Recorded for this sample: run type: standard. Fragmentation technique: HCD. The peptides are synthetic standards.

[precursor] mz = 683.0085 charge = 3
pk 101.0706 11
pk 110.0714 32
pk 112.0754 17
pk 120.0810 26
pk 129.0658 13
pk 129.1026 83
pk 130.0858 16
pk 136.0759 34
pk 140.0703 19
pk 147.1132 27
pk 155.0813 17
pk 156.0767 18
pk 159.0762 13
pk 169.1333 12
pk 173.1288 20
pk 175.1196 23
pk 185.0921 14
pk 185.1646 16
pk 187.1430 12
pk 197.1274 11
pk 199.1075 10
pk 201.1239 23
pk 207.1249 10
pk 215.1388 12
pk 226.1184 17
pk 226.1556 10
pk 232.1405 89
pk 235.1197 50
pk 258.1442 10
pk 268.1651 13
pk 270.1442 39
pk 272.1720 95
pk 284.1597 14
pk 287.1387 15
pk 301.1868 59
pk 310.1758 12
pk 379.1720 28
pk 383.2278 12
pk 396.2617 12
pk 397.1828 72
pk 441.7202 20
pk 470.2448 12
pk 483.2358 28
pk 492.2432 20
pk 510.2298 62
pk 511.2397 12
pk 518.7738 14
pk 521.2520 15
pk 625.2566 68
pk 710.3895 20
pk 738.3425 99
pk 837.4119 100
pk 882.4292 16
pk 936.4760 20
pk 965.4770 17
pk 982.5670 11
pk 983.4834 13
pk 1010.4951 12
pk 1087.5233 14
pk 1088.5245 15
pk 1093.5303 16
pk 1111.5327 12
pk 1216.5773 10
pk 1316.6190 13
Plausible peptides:
* GAPGLKGEQGDTVVIDYDGR, very high
PTMs: none; Formula: C87H139N25O32; Calculated mass: 2046.0018 Da; Precursor error: +0.9 ppm; Explained intensity: 37%; Bonds covered: 11 of 19; Neutral mass: 2046.004 Da
Assignments:
mz,ion
175.12,y1
232.14,y2
510.23,y4
625.26,y5
738.34,y6
837.41,y7
936.48,y8
129.07,b2
226.12,b3
710.39,b8
1010.50,b11
1111.53,b12
1093.53,b12-H2O
101.07,a2
268.17,PGL internal
396.26,PGLK internal
136.08,immonium Y